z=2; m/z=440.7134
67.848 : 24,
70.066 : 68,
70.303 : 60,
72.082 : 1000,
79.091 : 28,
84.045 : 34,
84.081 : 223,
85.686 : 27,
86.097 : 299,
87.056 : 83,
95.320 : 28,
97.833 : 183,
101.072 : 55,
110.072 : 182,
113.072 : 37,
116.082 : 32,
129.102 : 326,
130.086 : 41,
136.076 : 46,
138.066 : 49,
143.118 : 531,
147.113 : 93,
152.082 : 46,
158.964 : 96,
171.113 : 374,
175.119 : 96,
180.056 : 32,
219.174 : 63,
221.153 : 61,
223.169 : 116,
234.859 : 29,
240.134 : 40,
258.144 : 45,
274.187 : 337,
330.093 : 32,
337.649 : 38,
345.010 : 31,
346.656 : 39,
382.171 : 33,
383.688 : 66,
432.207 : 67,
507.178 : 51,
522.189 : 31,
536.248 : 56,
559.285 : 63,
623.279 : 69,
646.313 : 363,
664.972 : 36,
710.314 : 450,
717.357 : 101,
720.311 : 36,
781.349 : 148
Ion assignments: y1 +R 175.12; y2 +V 274.19; y4 +M(ox)D 536.25; y5 +S 623.28; y6 +S 710.31; y7 +A 781.35; b2 +VA 171.11; b3 +S 258.14; y5-CH4SO 559.29; y6-CH4SO 646.31; y6-H2O++ 346.66; y7-H2O++ 382.17; b3-H2O 240.13; a2 143.12; imm. V 72.08
Suggested sequence: VASSM(ox)DVR
How sure: near certain
Other candidates: -
Theoretical neutral mass: 879.4120 Da; Explained intensity: 56%; Cleavages seen: 6 of 7; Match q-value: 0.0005; Protein: Uncharacterized protein (SAMN05444388_109109, A0A1M5S3I2); Species: Flavobacterium johnsoniae; Residues the ladder does not order: M5-D6

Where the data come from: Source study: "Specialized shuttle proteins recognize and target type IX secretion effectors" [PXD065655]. The sample derives from Flavobacterium johnsoniae. Sample details: strain: CJ1827 (streptomycin-resistant derivative of ATCC 17061); material: cell lysate; medium: Casitone Yeast Extract (CYE); extract: anti-GFP co-immunoprecipitation after DSSO cross-linking. Peptides were produced with trypsin as the protease. The data come from Q Exactive Plus. Processing: isotope clusters collapsed and converted to charge 1; other peaks left as measured.